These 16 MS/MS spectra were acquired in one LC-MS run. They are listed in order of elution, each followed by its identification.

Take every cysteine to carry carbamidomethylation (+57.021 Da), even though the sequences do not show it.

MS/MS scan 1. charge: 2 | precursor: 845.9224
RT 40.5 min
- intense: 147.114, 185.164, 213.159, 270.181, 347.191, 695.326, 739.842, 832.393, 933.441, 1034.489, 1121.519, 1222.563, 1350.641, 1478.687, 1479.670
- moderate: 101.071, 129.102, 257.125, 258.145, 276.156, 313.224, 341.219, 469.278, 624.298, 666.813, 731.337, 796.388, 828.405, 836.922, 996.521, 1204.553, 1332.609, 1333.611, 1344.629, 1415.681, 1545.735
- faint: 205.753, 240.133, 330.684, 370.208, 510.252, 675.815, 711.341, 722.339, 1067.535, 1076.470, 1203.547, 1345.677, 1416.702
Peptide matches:
* VIGAQTSTTHANYAEK	0.99
Bond coverage: 15 of 15
Stretches of unproven order: none
Peak identities: 101.071: Imm-Q, 129.102: y(1)-H2O, 147.114: y(1), 185.164: a(2), 213.159: b(2), 257.125: int. GAQ, 258.145: y(2)-H2O, 270.181: b(3), 276.156: y(2), 313.224: a(4), 341.219: b(4), 347.191: y(3), 370.208: int. IGAQ, 469.278: b(5), 510.252: y(4), 624.298: y(5), 666.813: y(12)-H2O++, 675.815: y(12)++, 695.326: y(6), 711.341: y(13)++, 731.337: y(14)-NH3++, 739.842: y(14)++, 796.388: y(15)++, 832.393: y(7), 836.922: precursor-H2O++, 933.441: y(8), 996.521: b(10), 1034.489: y(9), 1067.535: b(11), 1121.519: y(10), 1204.553: y(11)-H2O, 1222.563: y(11), 1332.609: y(12)-H2O, 1333.611: y(12)-NH3, 1344.629: b(13), 1350.641: y(12), 1415.681: b(14), 1478.687: y(14)

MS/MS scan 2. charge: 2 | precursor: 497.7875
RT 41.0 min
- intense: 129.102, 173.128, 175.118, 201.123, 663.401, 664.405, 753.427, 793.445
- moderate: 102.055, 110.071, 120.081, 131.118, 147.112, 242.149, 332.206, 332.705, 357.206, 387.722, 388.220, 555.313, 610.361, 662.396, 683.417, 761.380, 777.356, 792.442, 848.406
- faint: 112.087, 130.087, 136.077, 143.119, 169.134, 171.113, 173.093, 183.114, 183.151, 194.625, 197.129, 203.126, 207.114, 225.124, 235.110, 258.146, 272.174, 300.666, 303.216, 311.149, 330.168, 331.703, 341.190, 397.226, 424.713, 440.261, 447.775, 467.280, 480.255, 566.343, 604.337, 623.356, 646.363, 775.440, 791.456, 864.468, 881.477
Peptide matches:
* LQAEIVGHK	0.90
Bond coverage: 5 of 8
Stretches of unproven order: A3-I5, G7-H8
Peak identities: 102.055: Imm-E, 110.071: Imm-H, 129.102: y(1)-H2O, 130.087: y(1)-NH3, 147.112: y(1), 225.124: b(2)-NH3, 242.149: b(2), 341.190: y(3), 440.261: y(4), 555.313: b(5), 753.427: y(7), 881.477: y(8)

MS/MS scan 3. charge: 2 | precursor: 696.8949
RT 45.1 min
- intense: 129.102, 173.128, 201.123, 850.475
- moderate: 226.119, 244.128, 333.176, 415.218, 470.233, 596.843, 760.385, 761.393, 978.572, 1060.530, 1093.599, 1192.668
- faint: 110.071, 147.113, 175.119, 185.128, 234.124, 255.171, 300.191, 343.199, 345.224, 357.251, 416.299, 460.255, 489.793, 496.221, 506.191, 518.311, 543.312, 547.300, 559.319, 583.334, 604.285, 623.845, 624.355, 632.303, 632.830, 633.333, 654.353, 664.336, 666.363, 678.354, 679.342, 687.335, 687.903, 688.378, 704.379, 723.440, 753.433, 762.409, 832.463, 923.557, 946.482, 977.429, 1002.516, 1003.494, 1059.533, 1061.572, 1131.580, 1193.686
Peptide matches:
* SLVDKPVAIHGEK	0.99
Bond coverage: 10 of 12
Stretches of unproven order: S1-L2, A8-I9
Peak identities: 110.071: Imm-H, 129.102: y(1)-H2O, 147.113: y(1), 173.128: a(2), 185.128: int. AI, 201.123: b(2), 244.128: int. DK, 300.191: b(3), 333.176: y(3), 343.199: int. VDK, 415.218: b(4), 470.233: y(4), 489.793: y(9)++, 518.311: int. PVAIH, 543.312: b(5), 547.300: y(10)++, 559.319: b(11)++, 596.843: y(11)++, 623.845: b(12)++, 654.353: y(6), 687.903: precursor-H2O++, 688.378: precursor-NH3++, 753.433: y(7), 832.463: y(8)-H2O, 850.475: y(8), 923.557: b(9), 978.572: y(9), 1093.599: y(10), 1192.668: y(11)

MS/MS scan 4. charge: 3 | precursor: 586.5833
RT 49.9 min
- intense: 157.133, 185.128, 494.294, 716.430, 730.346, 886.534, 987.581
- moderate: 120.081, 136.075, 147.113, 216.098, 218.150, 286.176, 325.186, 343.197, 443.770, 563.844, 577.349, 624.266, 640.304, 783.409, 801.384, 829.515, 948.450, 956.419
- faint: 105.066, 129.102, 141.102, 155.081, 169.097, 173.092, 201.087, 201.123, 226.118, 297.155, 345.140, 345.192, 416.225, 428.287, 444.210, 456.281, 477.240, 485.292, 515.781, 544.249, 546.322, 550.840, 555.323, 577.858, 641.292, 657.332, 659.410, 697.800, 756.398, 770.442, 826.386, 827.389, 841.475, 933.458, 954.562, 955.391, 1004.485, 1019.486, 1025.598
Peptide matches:
* EAYFCSGCPHSVSTR	0.90
Bond coverage: 5 of 14
Stretches of unproven order: E1-A2, S6-C8, P9-R15
Peak identities: 120.081: Imm-F, 136.075: Imm-Y, 173.092: a(2), 201.087: b(2), 544.249: y(10)++, 624.266: y(11)++, 697.800: y(12)++, 783.409: y(7)
Apparently also in the isolation window: GPAFAPANDASR/2 at m/z 587.29, with 155.081: b(2), 226.118: b(3), 730.346: y(7), 801.384: y(8), 948.450: y(9), 1019.486: y(10)

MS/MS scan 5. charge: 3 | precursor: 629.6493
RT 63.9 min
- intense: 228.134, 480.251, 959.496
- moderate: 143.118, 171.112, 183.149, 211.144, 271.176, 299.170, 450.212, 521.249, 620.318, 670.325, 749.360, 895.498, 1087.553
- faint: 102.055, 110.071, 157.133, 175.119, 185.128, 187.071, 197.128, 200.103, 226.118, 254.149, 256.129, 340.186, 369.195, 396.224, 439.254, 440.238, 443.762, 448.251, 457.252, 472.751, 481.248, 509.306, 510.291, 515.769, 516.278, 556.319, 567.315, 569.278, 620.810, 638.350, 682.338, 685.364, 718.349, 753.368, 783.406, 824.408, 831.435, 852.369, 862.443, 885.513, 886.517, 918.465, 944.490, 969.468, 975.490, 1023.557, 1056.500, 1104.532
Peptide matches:
* TERPFSISGELTEAGHR	0.90
Bond coverage: 10 of 16
Stretches of unproven order: T1-S6, G15-H16
Peak identities: 102.055: Imm-E, 110.071: Imm-H, 175.119: y(1), 369.195: y(3), 440.238: y(4), 569.278: y(5), 670.325: y(6), 718.349: b(6), 783.406: y(7), 831.435: b(7), 918.465: b(8), 969.468: y(9), 975.490: b(9), 1056.500: y(10), 1104.532: b(10)
Apparently also in the isolation window: AVGAPIEVAGM(ox)AR/2 at m/z 629.33, with 171.112: b(2), 228.134: b(3), 299.170: b(4), 396.224: b(5), 450.212: y(4), 509.306: b(6), 521.249: y(5), 620.318: y(6), 638.350: b(7), 749.360: y(7), 862.443: y(8), 959.496: y(9), 1087.553: y(11)

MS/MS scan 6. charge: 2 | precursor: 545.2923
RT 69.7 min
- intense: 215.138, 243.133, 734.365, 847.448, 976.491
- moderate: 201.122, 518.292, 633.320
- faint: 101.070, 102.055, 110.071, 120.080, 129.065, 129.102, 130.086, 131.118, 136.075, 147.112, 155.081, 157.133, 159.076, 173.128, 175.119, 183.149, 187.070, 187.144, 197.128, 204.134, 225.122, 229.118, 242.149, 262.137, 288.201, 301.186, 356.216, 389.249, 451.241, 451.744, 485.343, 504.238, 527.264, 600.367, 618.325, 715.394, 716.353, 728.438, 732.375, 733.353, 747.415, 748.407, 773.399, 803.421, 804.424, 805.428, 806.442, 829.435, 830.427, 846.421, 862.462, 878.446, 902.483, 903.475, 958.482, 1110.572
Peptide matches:
* IEITDETLR	0.99
Bond coverage: 8 of 8
Stretches of unproven order: none
Peak identities: 102.055: Imm-E, 175.119: y(1), 215.138: a(2), 225.122: b(2)-H2O, 243.133: b(2), 288.201: y(2), 356.216: b(3), 389.249: y(3), 518.292: y(4), 633.320: y(5), 716.353: y(6)-H2O, 734.365: y(6), 829.435: y(7)-H2O, 830.427: y(7)-NH3, 847.448: y(7), 958.482: y(8)-H2O, 976.491: y(8)

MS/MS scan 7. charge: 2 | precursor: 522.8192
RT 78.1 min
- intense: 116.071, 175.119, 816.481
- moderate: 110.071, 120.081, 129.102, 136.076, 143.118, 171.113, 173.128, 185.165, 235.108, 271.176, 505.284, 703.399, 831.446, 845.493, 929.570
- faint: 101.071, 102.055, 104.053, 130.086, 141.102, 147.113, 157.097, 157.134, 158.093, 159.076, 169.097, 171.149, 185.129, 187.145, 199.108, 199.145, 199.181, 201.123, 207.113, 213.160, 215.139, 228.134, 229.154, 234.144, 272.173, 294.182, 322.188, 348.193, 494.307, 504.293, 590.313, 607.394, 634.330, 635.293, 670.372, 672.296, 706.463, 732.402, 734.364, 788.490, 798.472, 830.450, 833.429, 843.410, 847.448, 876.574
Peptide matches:
* KTTGTTLLIP	0.90
Bond coverage: 4 of 9
Stretches of unproven order: K1-T6
Peak identities: 116.071: y(1), 229.154: y(2), 590.313: b(6), 703.399: b(7), 788.490: a(8), 798.472: b(8)-H2O, 816.481: b(8), 929.570: b(9)

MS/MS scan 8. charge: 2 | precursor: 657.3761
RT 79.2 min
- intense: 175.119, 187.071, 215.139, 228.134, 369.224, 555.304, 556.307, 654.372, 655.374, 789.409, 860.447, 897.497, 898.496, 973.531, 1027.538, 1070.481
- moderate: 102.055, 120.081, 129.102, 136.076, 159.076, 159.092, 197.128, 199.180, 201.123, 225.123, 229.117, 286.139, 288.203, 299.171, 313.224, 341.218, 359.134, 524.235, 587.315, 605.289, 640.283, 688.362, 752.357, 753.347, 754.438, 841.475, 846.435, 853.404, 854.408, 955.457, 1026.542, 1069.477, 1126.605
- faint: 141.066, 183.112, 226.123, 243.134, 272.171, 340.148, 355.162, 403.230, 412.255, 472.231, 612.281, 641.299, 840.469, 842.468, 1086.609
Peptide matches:
* AGVILATTPSDIR	0.99
Bond coverage: 9 of 12
Stretches of unproven order: A1-V3, P9-S10
Peak identities: 175.119: y(1), 228.134: b(3), 288.203: y(2), 313.224: a(4), 341.218: b(4), 403.230: y(3), 587.315: y(5), 688.362: y(6), 789.409: y(7), 860.447: y(8), 973.531: y(9), 1026.542: b(11), 1086.609: y(10)
Apparently also in the isolation window: GEVEGSVVWPPR/2 at m/z 656.33, with 187.071: b(2), 272.171: y(2), 286.139: b(3), 369.224: y(3), 555.304: y(4), 654.372: y(5), 840.469: y(7), 897.497: y(8)

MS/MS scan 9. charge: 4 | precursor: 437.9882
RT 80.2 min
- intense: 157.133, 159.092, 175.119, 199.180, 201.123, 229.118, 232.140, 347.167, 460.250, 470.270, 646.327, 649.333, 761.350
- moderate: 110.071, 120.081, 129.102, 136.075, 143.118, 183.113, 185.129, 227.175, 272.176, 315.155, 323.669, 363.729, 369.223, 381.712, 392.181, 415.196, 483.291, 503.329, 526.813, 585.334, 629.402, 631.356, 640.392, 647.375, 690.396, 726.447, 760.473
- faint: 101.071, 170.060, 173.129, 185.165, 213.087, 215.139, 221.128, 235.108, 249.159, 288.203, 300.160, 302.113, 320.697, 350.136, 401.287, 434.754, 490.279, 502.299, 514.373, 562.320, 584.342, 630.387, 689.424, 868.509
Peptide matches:
* YLDYAAIADIHSIKR	0.90
Bond coverage: 7 of 14
Stretches of unproven order: Y1-D3, Y4-A6, D9-I10, S12-K14
Peak identities: 110.071: Imm-H, 136.075: Imm-Y, 175.119: y(1), 249.159: a(2), 320.697: y(5)++, 392.181: b(3), 434.754: y(7)++, 470.270: y(8)++, 503.329: y(4), 526.813: y(9)++, 640.392: y(5), 868.509: y(7)
Apparently also in the isolation window: KSPGITPDILLR/3 at m/z 437.26, with 288.203: y(2), 401.287: y(3), 483.291: b(5), 514.373: y(4), 584.342: b(6), 726.447: y(6)

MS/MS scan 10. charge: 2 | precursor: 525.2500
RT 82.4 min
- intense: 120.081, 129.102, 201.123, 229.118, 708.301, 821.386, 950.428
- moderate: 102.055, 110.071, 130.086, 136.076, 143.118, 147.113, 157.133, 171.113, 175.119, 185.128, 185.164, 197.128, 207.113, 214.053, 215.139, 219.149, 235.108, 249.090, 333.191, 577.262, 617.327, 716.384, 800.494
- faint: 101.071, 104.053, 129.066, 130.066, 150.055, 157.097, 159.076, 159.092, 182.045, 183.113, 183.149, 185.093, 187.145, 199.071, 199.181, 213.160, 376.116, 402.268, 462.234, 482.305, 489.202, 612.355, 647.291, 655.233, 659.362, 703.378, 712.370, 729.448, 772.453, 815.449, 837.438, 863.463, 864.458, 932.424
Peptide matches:
* VELMDEWK	0.99
Bond coverage: 7 of 7
Stretches of unproven order: none
Peak identities: 102.055: Imm-E, 104.053: Imm-M, 129.102: y(1)-H2O, 130.086: y(1)-NH3, 147.113: y(1), 159.092: Imm-W, 201.123: a(2), 229.118: b(2), 333.191: y(2), 376.116: int. MDE, 462.234: y(3), 489.202: int. ELMD, 577.262: y(4), 708.301: y(5), 821.386: y(6), 932.424: y(7)-H2O, 950.428: y(7)

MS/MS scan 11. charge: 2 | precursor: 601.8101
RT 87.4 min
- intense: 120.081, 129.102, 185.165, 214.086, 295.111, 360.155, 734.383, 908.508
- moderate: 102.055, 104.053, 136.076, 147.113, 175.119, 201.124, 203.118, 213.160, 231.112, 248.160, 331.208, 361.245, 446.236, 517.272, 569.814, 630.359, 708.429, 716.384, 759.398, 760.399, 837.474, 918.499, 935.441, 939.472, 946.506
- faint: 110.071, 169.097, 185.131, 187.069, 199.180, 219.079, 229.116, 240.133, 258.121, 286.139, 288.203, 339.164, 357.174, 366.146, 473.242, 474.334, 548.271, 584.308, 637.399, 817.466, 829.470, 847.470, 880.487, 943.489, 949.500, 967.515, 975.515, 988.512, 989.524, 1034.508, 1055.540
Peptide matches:
* FM(ox)AEAYILTK	0.99
Bond coverage: 7 of 9
Stretches of unproven order: A5-I7
Peak identities: 102.055: Imm-E, 104.053: Imm-M, 120.081: Imm-F, 129.102: y(1)-H2O, 136.076: Imm-Y, 147.113: y(1), 231.112: b(2)-CH4SO, 248.160: y(2), 295.111: b(2), 361.245: y(3), 366.146: b(3), 569.814: precursor-CH4SO++, 708.429: y(6), 837.474: y(7), 908.508: y(8), 1055.540: y(9)
Apparently also in the isolation window: VIDEKEVEVEIADGVR/3 at m/z 600.65, with 175.119: y(1), 213.160: b(2), 331.208: y(3), 446.236: y(4), 517.272: y(5), 630.359: y(6), 759.398: y(7)

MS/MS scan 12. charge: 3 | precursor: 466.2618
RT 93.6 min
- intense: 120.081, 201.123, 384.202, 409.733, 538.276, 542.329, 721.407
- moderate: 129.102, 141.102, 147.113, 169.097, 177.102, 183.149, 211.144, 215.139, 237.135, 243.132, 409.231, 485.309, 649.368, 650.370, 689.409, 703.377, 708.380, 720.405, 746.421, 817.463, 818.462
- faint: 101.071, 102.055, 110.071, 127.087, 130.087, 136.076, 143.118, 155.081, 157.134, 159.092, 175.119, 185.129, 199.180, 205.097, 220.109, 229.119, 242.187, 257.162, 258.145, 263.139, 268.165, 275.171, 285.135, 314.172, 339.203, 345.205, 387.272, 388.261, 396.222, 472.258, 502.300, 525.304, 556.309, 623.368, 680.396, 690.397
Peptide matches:
* VHFPGLGFGPLQK	0.99
Bond coverage: 11 of 12
Stretches of unproven order: P4-G5
Peak identities: 101.071: Imm-Q, 110.071: Imm-H, 120.081: Imm-F, 127.087: int. PG-CO, 129.102: y(1)-H2O, 130.087: y(1)-NH3, 147.113: y(1), 155.081: int. PG, 177.102: int. GF-CO, 205.097: int. GF, 237.135: b(2), 257.162: y(2)-H2O, 258.145: y(2)-NH3, 268.165: int. PGL, 275.171: y(2), 285.135: int. HF, 339.203: int. PLQ, 345.205: y(6)++, 384.202: b(3), 388.261: y(3), 396.222: int. GPLQ, 472.258: int. PGLGF, 485.309: y(4), 525.304: y(5)-NH3, 538.276: b(5), 542.329: y(5), 649.368: y(12)++, 689.409: y(6), 708.380: b(7), 746.421: y(7)
Apparently also in the isolation window: LPAFDVLR/2 at m/z 465.77, with 175.119: y(1), 211.144: b(2), 387.272: y(3), 502.300: y(4), 720.405: y(6), 817.463: y(7)

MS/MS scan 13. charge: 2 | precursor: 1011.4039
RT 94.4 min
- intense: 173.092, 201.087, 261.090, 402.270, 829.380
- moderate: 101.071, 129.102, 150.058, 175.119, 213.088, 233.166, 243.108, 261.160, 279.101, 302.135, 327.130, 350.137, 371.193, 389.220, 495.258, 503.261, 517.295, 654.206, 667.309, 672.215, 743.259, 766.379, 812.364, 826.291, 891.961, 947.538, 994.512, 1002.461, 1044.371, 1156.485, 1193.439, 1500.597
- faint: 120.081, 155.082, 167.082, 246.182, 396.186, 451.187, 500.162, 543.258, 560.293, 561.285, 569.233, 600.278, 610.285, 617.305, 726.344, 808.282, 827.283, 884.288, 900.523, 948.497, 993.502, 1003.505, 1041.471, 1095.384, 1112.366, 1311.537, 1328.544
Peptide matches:
* FLQNGGPDPDDGDGDATAEM	0.99
Bond coverage: 14 of 19
Stretches of unproven order: F1-L2, P7-D8, P9-D10, G12-D13, G14-D15
Peak identities: 101.071: Imm-Q, 120.081: Imm-F, 150.058: y(1), 155.082: int. GP, 173.092: int. AT, 201.087: int. AE, 213.088: int. PD, 233.166: a(2), 243.108: int. QN, 261.090: y(2)-H2O, 261.160: b(2), 279.101: y(2), 302.135: int. TAE, 327.130: int. GGPD, 350.137: y(3), 389.220: b(3), 451.187: y(4), 500.162: int. PDDGD, 503.261: b(4), 543.258: b(5)-NH3, 560.293: b(5), 600.278: b(6)-NH3, 617.305: b(6), 812.364: b(8)-NH3, 829.380: b(8), 1041.471: b(10), 1156.485: b(11), 1193.439: y(12), 1311.537: b(13)-NH3, 1328.544: b(13), 1500.597: b(15)

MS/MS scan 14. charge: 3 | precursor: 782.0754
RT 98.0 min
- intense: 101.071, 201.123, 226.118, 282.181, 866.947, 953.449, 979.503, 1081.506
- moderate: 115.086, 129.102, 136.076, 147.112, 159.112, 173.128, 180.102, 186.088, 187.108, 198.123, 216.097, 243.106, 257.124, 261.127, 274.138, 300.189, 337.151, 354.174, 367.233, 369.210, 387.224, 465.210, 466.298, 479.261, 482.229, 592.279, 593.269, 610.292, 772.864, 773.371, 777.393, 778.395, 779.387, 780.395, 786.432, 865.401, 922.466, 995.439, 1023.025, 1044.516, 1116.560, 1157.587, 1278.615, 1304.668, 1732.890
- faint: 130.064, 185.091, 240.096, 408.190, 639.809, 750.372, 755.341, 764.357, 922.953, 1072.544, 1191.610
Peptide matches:
* LSVSPQPSIEDIQSLRDQGFK	0.90
Bond coverage: 6 of 20
Stretches of unproven order: L1-S2, P5-Q6, P7-D17, Q18-F20
Peak identities: 101.071: Imm-Q, 129.102: y(1)-H2O, 147.112: y(1), 173.128: a(2), 201.123: b(2), 274.138: int. SVS, 282.181: b(3)-H2O, 300.189: b(3), 369.210: b(4)-H2O, 387.224: b(4), 479.261: y(4), 779.387: b(8)-NH3, 866.947: y(15)++, 922.466: y(16)-NH3++, 979.503: y(17)++, 1023.025: y(18)++, 1072.544: y(19)++, 1732.890: y(15)

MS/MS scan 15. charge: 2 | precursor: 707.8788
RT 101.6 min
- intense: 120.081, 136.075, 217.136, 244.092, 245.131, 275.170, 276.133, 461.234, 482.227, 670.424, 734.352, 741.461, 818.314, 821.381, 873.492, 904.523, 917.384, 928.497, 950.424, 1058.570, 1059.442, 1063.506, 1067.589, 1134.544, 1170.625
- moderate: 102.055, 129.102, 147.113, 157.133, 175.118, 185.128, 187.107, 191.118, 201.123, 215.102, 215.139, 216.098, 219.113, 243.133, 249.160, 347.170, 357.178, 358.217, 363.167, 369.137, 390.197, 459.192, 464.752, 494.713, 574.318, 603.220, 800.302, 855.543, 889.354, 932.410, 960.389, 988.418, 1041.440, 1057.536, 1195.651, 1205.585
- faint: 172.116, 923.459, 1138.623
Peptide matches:
* AFGAYYAPLVSVR via the M+1 peak	0.90
Bond coverage: 7 of 12
Stretches of unproven order: A1-F2, P8-V12
Peak identities: 120.081: Imm-F, 136.075: Imm-Y, 175.118: y(1), 191.118: a(2), 219.113: b(2), 276.133: b(3), 347.170: b(4), 670.424: y(6), 741.461: y(7), 904.523: y(8), 1067.589: y(9), 1138.623: y(10), 1195.651: y(11)
Apparently also in the isolation window: VDGDSESQVAAIESCIADGAK/3 at m/z 707.99, with 147.113: y(1), 215.102: b(2), 275.170: y(3), 390.197: y(4), 461.234: y(5), 574.318: y(6), 734.352: y(7), 818.314: b(8), 821.381: y(8), 917.384: b(9), 950.424: y(9), 988.418: b(10), 1063.506: y(10), 1134.544: y(11), 1205.585: y(12)

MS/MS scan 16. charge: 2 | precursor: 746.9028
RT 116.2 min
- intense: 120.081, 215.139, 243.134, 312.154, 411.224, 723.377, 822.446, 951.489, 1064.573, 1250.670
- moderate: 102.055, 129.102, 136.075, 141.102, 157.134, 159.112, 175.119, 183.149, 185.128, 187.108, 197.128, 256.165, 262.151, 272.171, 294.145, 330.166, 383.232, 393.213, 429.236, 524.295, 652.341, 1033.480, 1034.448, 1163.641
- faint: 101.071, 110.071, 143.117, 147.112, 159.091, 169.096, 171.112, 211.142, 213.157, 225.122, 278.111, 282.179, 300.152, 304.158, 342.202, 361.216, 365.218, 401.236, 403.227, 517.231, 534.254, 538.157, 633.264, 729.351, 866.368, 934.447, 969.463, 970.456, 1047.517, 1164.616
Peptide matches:
* EISVLEVAQYVSR	0.99
Bond coverage: 10 of 12
Stretches of unproven order: E1-I2, Q9-Y10
Peak identities: 101.071: Imm-Q, 102.055: a(1), 136.075: Imm-Y, 143.117: int. VA-CO, 159.112: int. SV-CO, 169.096: int. SV-H2O, 171.112: int. VA, 175.119: y(1), 187.108: int. SV, 215.139: a(2), 225.122: b(2)-H2O, 243.134: b(2), 262.151: y(2), 312.154: b(3)-H2O, 330.166: b(3), 342.202: int. VLE, 361.216: y(3), 401.236: a(4), 411.224: b(4)-H2O, 429.236: b(4), 652.341: y(5), 723.377: y(6), 822.446: y(7), 951.489: y(8), 1064.573: y(9), 1163.641: y(10), 1250.670: y(11)

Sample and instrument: Enzyme: trypsin. MS/MS on Orbitrap Exploris 480, fragmentation by HCD.